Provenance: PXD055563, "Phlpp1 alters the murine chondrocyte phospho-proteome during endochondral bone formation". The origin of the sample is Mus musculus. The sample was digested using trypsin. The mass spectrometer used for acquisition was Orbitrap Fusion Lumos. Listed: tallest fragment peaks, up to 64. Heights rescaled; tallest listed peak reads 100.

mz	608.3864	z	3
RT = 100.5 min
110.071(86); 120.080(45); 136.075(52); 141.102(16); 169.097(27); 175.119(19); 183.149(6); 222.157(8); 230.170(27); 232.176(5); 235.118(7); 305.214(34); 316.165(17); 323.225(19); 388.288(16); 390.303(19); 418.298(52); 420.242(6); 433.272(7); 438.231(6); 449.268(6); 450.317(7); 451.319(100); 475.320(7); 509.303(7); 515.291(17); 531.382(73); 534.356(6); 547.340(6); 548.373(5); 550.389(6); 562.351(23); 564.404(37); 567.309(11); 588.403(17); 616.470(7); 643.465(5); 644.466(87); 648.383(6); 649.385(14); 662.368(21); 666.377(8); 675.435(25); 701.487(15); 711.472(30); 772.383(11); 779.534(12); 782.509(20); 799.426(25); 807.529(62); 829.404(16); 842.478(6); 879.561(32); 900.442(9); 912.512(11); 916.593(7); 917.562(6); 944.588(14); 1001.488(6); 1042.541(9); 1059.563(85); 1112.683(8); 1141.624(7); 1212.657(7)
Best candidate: [TMTpro]-ILIYHPAFIK[TMTpro]
How sure: 99%
Mods: a TMTpro tag on the N-terminus and a TMTpro tag on K10
Formula: C78[13C]14H145N15[15N]4O18
Error: +0.4 ppm
Explained intensity: 61%
Bonds covered: 9 of 9
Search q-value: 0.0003
Source protein: CMP-N-acetylneuraminate-beta-galactosamide-alpha-2,3-sialyltransferase 1 (St3gal1, P54751)
Residues: 241-250
Precursor neutral mass: 1822.137 Da
Fragment annotation: 110.071 is imm. H; 120.080 is imm. F; 136.075 is imm. Y; 141.102 is int(PA-CO); 169.097 is int(PA); 235.118 is int(HP); 305.214 is tag ion; 316.165 is int(PAF); 390.303 is a1; 418.298 is b1; 451.319 is y1; 531.382 is b2; 564.404 is y2; 616.470 is a3; 644.466 is b3; 711.472 is y3; 779.534 is a4; 782.509 is y4; 807.529 is b4; 879.561 is y5; 916.593 is a5; 944.588 is b5; 1112.683 is b7